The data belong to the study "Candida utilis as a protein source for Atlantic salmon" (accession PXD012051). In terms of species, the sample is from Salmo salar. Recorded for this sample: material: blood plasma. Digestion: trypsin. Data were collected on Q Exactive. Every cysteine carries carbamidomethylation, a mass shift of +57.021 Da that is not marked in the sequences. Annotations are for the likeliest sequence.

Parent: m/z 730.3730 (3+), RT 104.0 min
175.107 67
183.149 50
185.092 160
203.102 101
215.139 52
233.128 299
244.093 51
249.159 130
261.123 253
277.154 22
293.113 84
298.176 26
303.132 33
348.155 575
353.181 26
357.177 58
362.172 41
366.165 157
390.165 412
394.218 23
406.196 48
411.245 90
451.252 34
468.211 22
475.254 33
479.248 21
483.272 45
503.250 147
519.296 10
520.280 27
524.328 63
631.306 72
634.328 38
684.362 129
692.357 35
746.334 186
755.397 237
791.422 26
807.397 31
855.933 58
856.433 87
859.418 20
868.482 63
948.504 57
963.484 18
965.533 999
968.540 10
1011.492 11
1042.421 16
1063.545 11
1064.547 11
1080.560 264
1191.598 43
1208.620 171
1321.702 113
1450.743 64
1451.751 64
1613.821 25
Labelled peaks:
| m/z | ion |
|---|---|
| 411.25 | y_3 +HVR |
| 524.33 | y_4 +L |
| 684.36 | y_5 +C |
| 755.40 | y_6 +A |
| 868.48 | y_7 +I |
| 965.53 | y_8 +P |
| 483.27 | y_8++ |
| 1080.56 | y_9 +D |
| 1208.62 | y_10 +Q |
| 1321.70 | y_11 +L |
| 1450.74 | y_12 +E |
| 1613.82 | y_13 +Y |
| 855.93 | y_14++ +P |
| 203.10 | b_2 +TT |
| 366.17 | b_3 +Y |
| 479.25 | b_4 +I |
| 394.22 | y_3-NH3 |
| 948.50 | y_8-NH3 |
| 1191.60 | y_10-NH3 |
| 185.09 | b_2-H2O |
| 348.16 | b_3-H2O |
| 963.48 | b_8-H2O |
| 175.11 | a_2 |
| 451.25 | a_4 |
| 233.13 | internal PY-CO |
| 244.09 | internal QD |
| 249.16 | internal YI-CO |
| 261.12 | internal PY |
| 277.15 | internal YI |
| 293.11 | internal YE |
| 357.18 | internal LQD |
| 390.17 | internal PYE |
| 406.20 | internal YEL |
| 475.25 | internal TYIP |
| 503.25 | internal IPYE |
| 631.31 | internal PYELQ |
| 692.36 | internal PIACLH |
| 746.33 | internal PYELQD |
| 856.43 | y_14++ M+1 |
| 1451.75 | y_12 M+1 |
Call: TTYIPYELQDPIACLHVR
Match probability: 0.99
Elemental formula: C99H153N25O29S
Calculated monoisotopic mass: 2188.0987 Da
Precursor mass error: -0.7 ppm
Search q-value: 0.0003
Organism: Salmo salar
Order taken from the database: H16-R18